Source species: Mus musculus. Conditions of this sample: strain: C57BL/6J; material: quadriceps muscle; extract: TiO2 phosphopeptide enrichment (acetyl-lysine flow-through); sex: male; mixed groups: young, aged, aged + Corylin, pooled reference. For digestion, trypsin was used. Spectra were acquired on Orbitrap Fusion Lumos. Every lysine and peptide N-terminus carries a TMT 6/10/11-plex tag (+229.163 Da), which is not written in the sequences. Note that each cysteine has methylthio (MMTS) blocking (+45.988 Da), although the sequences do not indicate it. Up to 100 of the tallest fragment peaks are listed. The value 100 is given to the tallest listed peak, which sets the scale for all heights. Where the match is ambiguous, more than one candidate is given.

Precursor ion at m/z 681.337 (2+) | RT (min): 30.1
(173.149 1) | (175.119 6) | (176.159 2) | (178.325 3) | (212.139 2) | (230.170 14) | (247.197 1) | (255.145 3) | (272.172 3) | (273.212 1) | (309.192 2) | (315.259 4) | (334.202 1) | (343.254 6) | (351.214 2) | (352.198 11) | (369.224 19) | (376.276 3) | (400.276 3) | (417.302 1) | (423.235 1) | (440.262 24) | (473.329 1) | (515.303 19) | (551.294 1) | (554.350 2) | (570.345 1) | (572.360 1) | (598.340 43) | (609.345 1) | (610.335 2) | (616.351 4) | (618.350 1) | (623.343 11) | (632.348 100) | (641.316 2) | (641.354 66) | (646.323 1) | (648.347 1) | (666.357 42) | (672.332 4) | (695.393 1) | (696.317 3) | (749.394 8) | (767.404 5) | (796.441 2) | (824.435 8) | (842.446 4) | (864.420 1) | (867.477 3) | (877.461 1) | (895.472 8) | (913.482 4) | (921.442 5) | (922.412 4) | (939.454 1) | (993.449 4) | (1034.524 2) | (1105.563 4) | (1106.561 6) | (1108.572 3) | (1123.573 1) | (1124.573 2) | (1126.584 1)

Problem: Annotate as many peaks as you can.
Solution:
m/z 175.119: y1 +R
m/z 272.172: y2 +P
m/z 369.224: y3 +P
m/z 440.262: y4 +A
m/z 666.357: y6 +PE
m/z 343.254: b1 +L
m/z 400.276: b2 +G
m/z 515.303: b3 +D
m/z 696.317: b4 +T(ph)
m/z 922.412: b6 +PE
m/z 993.449: b7 +A
m/z 255.145: y2-NH3
m/z 351.214: y3-H2O
m/z 352.198: y3-NH3
m/z 423.235: y4-NH3
m/z 551.294: y5-H2O
m/z 648.347: y6-H2O
m/z 749.394: y7-H3PO4
m/z 864.420: y8-H3PO4
m/z 921.442: y9-H3PO4
m/z 598.340: b4-H3PO4
m/z 695.393: b5-H3PO4
m/z 824.435: b6-H3PO4
m/z 895.472: b7-H3PO4
m/z 315.259: a1
m/z 632.348: prec-H3PO4²⁺
m/z 672.332: prec-H2O²⁺
m/z 230.170: whole tag

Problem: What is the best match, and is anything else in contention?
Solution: LGDT(ph)PEAPPR [confident]